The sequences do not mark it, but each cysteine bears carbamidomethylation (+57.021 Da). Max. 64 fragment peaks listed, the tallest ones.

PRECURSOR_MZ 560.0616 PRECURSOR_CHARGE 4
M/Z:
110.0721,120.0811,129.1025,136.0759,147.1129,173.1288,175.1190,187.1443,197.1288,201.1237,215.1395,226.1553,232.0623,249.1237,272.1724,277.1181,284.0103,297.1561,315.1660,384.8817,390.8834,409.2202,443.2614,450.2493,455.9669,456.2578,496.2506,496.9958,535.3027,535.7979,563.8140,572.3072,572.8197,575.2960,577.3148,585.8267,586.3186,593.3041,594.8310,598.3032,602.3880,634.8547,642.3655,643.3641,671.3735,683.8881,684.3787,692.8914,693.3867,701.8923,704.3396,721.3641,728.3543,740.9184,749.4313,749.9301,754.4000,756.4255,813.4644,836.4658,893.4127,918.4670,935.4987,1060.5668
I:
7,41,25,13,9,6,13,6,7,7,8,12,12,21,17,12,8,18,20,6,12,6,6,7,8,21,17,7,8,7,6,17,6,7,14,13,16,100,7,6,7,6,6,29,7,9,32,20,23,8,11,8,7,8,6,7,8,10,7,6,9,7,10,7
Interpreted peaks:
175.1190 → y1
409.2202 → y3
496.2506 → y4
593.3041 → y5
297.1561 → y5^2
721.3641 → y6
935.4987 → y8
594.8310 → b11^2
701.8923 → b13^2
575.2960 → y5-H2O
704.3396 → y6-NH3
918.4670 → y8-NH3
836.4658 → b8-NH3
535.3027 → b10-H2O^2
585.8267 → b11-H2O^2
586.3186 → b11-NH3^2
642.3655 → b12-H2O^2
692.8914 → b13-H2O^2
693.3867 → b13-NH3^2
749.4313 → b14-H2O^2
749.9301 → b14-NH3^2
813.4644 → b15-H2O^2
187.1443 → TI-CO internal
197.1288 → TI-H2O internal
215.1395 → TI internal
110.0721 → immonium H
120.0811 → immonium F
Peptide: QLAVRPSTPHTITLQPSSFR via the M+1 peak (0.90)
PTMs: none; Chemical formula: C99H162N30O29; Intensity explained: 48%; From protein: Sterol regulatory element-binding protein cleavage-activating protein (SCAP, Q12770); Observed mass: 2236.217 Da (M+1 peak); Residues whose order the peaks leave open: Q1-T11, S18-F19

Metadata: Sample species: Homo sapiens. Digestion protease: trypsin. Fragmentation: HCD.